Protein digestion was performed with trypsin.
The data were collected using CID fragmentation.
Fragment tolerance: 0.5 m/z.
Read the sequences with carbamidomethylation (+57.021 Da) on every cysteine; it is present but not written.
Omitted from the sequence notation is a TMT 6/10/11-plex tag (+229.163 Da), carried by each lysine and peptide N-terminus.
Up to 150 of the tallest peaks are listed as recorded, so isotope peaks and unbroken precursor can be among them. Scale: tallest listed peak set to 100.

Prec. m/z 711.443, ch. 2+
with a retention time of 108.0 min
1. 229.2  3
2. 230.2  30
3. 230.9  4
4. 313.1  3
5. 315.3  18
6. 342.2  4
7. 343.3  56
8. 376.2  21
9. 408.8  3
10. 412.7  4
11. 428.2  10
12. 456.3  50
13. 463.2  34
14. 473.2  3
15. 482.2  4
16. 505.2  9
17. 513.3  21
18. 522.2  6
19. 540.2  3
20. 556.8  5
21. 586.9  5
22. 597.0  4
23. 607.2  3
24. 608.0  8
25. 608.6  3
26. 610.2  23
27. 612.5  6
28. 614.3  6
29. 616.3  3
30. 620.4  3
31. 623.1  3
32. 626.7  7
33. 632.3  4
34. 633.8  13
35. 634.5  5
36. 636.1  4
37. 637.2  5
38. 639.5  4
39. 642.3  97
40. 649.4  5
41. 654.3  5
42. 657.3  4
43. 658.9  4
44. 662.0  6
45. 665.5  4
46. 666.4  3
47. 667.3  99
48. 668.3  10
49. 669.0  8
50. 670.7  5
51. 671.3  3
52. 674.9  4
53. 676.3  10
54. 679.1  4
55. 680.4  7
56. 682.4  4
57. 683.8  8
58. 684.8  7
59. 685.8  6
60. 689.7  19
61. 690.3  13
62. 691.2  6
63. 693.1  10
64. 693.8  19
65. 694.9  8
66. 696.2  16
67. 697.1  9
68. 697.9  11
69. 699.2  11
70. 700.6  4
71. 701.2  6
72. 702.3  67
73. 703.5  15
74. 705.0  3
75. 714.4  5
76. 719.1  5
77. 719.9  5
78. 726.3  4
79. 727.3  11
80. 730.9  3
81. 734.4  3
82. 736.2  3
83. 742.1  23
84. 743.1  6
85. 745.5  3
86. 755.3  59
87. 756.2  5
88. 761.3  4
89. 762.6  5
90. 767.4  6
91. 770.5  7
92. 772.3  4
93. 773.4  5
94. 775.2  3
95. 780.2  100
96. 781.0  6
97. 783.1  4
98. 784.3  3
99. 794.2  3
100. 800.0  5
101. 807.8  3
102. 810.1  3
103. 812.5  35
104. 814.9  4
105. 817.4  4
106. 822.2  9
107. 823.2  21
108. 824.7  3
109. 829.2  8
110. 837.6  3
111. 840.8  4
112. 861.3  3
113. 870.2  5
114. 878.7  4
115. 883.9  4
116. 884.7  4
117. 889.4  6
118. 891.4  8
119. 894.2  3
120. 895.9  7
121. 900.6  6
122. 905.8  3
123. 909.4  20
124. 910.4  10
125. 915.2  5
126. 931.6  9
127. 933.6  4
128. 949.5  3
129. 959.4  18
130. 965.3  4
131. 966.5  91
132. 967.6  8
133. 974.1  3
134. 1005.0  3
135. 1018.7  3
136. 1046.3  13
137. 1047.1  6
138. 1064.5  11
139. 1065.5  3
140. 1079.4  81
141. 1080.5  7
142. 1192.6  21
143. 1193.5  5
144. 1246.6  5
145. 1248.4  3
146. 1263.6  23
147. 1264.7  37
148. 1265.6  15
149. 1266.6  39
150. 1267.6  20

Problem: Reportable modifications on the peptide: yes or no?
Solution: Nope.

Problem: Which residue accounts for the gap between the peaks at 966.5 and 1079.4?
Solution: A gap of 112.9 fits leucine or isoleucine (L/I), residue mass 113.1.

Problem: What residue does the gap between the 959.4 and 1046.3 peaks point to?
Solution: Spacing 86.9 -> serine (S), residue mass 87.0.

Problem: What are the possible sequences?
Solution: LLGELGFSK (almost certain, 99%)

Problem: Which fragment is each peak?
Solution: 376.2 (y1), 463.2 (y2), 610.2 (y3), 667.3 (y4), 780.2 (y5), 909.4 (y6), 966.5 (y7), 1079.4 (y8), 343.3 (b1), 456.3 (b2), 513.3 (b3), 642.3 (b4), 755.3 (b5), 812.5 (b6), 959.4 (b7), 1046.3 (b8), 891.4 (y6-H2O), 315.3 (a1), 428.2 (a2), 702.3 (p-H2O²⁺), 668.3 (y4 isotope), 756.2 (b5 isotope), 781.0 (y5 isotope), 910.4 (y6 isotope), 967.6 (y7 isotope), 1080.5 (y8 isotope)

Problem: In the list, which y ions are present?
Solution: y1, y2, y3, y4, y5, y6, y7 and y8.

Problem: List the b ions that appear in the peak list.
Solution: b1, b2, b3, b4, b5, b6, b7 and b8.

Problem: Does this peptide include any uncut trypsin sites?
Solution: There are none.

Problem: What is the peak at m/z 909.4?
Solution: m/z 909.4 represents y6, namely the last 6 residues (ELGFSK), charge 1+.